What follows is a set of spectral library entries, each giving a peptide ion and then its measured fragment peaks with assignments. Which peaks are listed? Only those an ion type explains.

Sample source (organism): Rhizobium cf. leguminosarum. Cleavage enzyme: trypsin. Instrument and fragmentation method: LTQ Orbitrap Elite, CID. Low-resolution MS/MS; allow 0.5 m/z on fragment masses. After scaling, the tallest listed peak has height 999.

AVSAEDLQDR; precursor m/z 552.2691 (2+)
170.88	99	b2
257.93	77	b3
289.99	103	y2
418.02	205	y3
458.14	203	b5
467.08	771	y8²⁺
531.18	171	y4
543.05	999	precursor-H2O²⁺
646.21	376	y5
647.18	80	y5+i
686.27	92	b7
775.21	379	y6
776.21	176	y6+i
814.27	106	b8
846.27	221	y7
933.29	984	y8
934.29	313	y8+i
Confidence: 0.99